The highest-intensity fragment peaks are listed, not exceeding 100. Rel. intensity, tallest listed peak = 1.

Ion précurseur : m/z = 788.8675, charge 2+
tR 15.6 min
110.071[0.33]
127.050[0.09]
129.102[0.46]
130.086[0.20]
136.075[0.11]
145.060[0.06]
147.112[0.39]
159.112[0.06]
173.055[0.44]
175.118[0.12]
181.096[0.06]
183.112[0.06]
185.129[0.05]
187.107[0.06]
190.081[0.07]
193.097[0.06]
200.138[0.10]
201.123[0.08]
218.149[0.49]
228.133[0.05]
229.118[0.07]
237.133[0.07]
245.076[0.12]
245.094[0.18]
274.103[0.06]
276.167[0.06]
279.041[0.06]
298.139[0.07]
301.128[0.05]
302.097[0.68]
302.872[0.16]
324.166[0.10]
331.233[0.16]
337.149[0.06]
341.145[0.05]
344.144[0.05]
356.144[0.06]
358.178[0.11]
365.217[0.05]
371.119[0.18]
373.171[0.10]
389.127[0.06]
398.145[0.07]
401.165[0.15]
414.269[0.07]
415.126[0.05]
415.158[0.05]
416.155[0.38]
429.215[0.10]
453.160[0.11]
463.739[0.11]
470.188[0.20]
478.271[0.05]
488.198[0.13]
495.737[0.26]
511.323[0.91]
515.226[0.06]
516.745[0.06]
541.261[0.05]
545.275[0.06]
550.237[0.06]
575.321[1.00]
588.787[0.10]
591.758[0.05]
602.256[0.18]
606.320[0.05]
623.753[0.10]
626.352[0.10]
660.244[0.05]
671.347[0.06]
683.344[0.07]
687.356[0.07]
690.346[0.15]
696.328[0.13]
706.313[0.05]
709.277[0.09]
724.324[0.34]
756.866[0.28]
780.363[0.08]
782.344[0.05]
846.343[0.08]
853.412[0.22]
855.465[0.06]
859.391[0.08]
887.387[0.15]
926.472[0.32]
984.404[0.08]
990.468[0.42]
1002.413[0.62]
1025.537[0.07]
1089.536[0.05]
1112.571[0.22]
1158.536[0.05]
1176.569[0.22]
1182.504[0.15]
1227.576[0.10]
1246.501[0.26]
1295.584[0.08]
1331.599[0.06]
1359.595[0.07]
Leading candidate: GDEVSVHYDPM[Oxidation]IAK, confident
Mods: oxidation on M11
Monoisotopic mass: 1575.7239 Da
Intensity explained: 82%
Bonds covered: 12 of 13
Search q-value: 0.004
Taxon: Mus musculus
Precursor neutral mass: 1575.720 Da
Residues whose order the peaks leave open: G1-D2
Assignments: 110.071 imm(H) | 129.102 y1-H2O | 130.086 y1-NH3 | 136.075 imm(Y) | 145.060 a2 | 147.112 y1 | 159.112 int. VS-CO | 173.055 b2 | 185.129 int. IA | 187.107 int. VS | 200.138 y2-H2O | 201.123 y2-NH3 | 218.149 y2 | 229.118 int. EV | 237.133 int. VH | 245.076 int. DE | 245.094 int. PM[Oxidation] | 274.103 a3 | 301.128 int. HY | 302.097 b3 | 324.166 int. SVH | 331.233 y3 | 344.144 int. DEV | 358.178 int. PM[Oxidation]I | 373.171 a4 | 401.165 b4 | 414.269 y4-CH4SO | 416.155 int. HYD | 429.215 int. PM[Oxidation]IA | 463.739 y8-CH4SO²⁺ | 470.188 b5-H2O | 478.271 y4 | 488.198 b5 | 495.737 y8²⁺ | 511.323 y5-CH4SO | 515.226 int. VHYD | 545.275 y9²⁺ | 550.237 b10²⁺ | 575.321 y5 | 588.787 y10²⁺ | 623.753 b11²⁺ | 626.352 y6-CH4SO | 690.346 y6 | 696.328 a7 | 706.313 b7-H2O | 724.324 b7 | 756.866 prec-CH4SO²⁺ | 853.412 y7 | 859.391 a8 | 887.387 b8 | 926.472 y8-CH4SO | 984.404 b9-H2O | 990.468 y8 | 1002.413 b9 | 1025.537 y9-CH4SO | 1089.536 y9 | 1112.571 y10-CH4SO | 1176.569 y10 | 1182.504 b11-CH4SO | 1246.501 b11 | 1295.584 b12-CH4SO | 1359.595 b12

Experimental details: Sample from Mus musculus. The sample: genotype: wild type; treatment: anti-MCCA antibody pull-down. The enzyme used for digestion was trypsin. The peptide ions were fragmented by HCD; the mass spectrometer was Q Exactive.